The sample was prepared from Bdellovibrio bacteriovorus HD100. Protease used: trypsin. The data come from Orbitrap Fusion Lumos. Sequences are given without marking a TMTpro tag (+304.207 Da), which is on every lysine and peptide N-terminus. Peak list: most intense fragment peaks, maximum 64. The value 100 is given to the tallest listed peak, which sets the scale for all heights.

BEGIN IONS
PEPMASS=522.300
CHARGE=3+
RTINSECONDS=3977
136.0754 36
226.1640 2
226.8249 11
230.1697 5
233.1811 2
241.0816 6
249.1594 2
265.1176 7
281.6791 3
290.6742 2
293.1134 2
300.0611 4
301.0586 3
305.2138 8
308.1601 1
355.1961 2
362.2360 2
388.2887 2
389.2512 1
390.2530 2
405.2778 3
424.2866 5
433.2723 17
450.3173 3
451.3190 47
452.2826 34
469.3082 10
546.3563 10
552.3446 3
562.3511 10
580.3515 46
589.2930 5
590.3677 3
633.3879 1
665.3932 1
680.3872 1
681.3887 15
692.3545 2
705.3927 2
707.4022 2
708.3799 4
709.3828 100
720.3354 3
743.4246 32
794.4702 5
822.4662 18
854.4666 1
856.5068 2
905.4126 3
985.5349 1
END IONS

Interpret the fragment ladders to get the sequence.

The neutral mass is 1563.878 Da for the 3+ precursor at m/z 522.300.

y ions: C-terminus first, starting mass water plus a proton (19.018):
y1 451.3190: +432.3012 = K(+304.21)
y3 743.4246: +292.1056 = a gap that fits E + Y (order open)
y4 856.5068: +113.0822 = L/I
From the end of the y ladder to the whole peptide (MH+): 708.38 = residues not identified by this step

b ladder, read from the N-terminal end, beginning with a proton (1.007):
b1 452.2826: +451.2753 = F with the terminal +304.21
b3 709.3828: +257.1002 = a gap that fits A + W, or E + Q (order open)
b4 822.4662: +113.0834 = L/I
b5 985.5349: +163.0687 = Y
Step from the final b ion to the whole peptide (MH+ - H2O): 561.34 = a gap that fits E + K(+304.21) (order open)

Across the two ladders, b 985.5349 to the complement of y 451.3190: 129.04 = E

These steps get as far as F(257.1002 Da)LYEK, leaving the gaps open. L = Leu or Ile.

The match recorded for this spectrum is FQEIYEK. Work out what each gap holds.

257.1002: QE, 257.101 by calculation
The peptide's calculated mass is 1563.879 Da.

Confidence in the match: confident, 99%
Peak labels: 709.3828: b3 | 451.3190: y1 | 136.0754: immonium Y | 452.2826: b1 | 743.4246: y3 | 822.4662: b4 | 681.3887: a3 | 562.3511: y2-H2O | 305.2138: cleaved tag | 265.1176: int. YE-CO | 794.4702: a4 | 424.2866: a1 | 552.3446: a2 | 281.6791: y2-H2O^2 | 692.3545: b3-NH3 | 293.1134: int. YE | 856.5068: y4 | 226.1640: y1^2 | 985.5349: b5